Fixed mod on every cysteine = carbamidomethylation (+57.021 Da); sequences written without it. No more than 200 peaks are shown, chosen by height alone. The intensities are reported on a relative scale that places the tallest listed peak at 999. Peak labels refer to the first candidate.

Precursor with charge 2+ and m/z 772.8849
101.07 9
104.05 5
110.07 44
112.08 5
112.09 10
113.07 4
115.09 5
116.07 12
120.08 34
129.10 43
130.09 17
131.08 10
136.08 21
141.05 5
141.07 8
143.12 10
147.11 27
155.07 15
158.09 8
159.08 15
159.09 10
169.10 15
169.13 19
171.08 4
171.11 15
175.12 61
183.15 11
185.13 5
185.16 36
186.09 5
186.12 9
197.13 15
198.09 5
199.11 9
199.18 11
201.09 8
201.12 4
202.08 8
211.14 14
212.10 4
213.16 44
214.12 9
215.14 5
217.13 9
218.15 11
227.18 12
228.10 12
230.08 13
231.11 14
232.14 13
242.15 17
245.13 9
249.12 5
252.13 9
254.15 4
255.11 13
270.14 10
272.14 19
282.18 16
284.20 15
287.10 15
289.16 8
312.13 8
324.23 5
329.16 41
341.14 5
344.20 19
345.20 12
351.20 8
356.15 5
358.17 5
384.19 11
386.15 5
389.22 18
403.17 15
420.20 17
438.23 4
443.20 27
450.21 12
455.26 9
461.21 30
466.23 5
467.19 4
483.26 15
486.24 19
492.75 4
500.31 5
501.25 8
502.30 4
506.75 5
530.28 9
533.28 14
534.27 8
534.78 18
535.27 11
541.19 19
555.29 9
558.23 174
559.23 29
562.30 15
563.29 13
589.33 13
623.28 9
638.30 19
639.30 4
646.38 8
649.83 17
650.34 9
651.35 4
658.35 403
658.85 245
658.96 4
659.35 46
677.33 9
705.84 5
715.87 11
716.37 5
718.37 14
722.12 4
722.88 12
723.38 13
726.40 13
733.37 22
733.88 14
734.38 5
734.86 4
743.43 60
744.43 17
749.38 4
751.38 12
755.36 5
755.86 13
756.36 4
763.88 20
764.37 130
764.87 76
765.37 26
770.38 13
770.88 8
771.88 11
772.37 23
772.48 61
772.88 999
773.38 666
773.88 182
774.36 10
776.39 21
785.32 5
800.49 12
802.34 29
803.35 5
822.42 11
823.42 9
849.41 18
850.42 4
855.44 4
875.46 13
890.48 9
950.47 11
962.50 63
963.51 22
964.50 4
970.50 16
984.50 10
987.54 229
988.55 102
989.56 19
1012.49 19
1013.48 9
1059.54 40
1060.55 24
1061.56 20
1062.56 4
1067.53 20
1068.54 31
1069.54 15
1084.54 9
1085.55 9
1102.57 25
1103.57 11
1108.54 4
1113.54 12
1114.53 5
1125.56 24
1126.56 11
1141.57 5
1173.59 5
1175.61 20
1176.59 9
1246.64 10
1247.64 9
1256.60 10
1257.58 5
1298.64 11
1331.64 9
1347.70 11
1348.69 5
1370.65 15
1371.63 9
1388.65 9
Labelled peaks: y1 = 175.12 | y2 = 289.16 | y3 = 420.20 | y4 = 533.28 | y6 = 743.43 | y7 = 890.48 | y8 = 987.54 | y9 = 1102.57 | y11++ = 658.35 | y12++ = 715.87 | b2 = 230.08 | b3 = 287.10 | b4 = 443.20 | b5 = 558.23 | b7 = 802.34 | b8++ = 450.21 | b9 = 1012.49 | b9++ = 506.75 | b10 = 1125.56 | b10++ = 563.29 | b11 = 1256.60 | b12 = 1370.65 | y1-NH3 = 158.09 | y2-NH3 = 272.14 | y3-NH3 = 403.17 | y6-NH3 = 726.40 | y9-NH3 = 1085.55 | y11-NH3++ = 649.83 | b5-NH3 = 541.19 | b7-NH3 = 785.32 | b10-NH3 = 1108.54 | a2 = 202.08 | prec-H2O++ = 763.88 | prec-NH3++ = 764.37 | prec++ = 772.88 | PL-CO internal = 183.15 | LL-CO internal = 199.18 | PL internal = 211.14 | PF-CO internal = 217.13 | LL internal = 227.18 | PF internal = 245.13 | PLL internal = 324.23 | DGR internal = 329.16 | PFPL internal = 455.26 | Imm-M = 104.05 | Imm-R-NH3 = 112.09 | Imm-F = 120.08 | b5 isotope = 559.23 | y11-NH3++ isotope = 650.34 | y11++ isotope = 658.85 | y11++ 2nd isotope = 659.35 | y12++ isotope = 716.37 | y6 isotope = 744.43 | prec-NH3++ isotope = 764.87 | prec-NH3++ 2nd isotope = 765.37 | prec++ isotope = 773.38 | prec++ 2nd isotope = 773.88 | b7 isotope = 803.35 | y8 isotope = 988.55 | y9 isotope = 1103.57 | b10 isotope = 1126.56
Likeliest peptide: NDGRDPFPLLMNR
Probability correct: 99%
Modifications: none
Formula: C66H105N21O20S
Cleavages seen: 12 of 12
Protein: EF-hand domain-containing protein 1 (EFHC1, Q5JVL4)
Location: 282-294
Organism: Homo sapiens
Neutral mass: 1543.755 Da
Order not fixed by the main ion series: none

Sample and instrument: Biological source: Homo sapiens. Conditions of this sample: material: ejaculated spermatozoa. Protease for the digest: trypsin. Fragmented by HCD.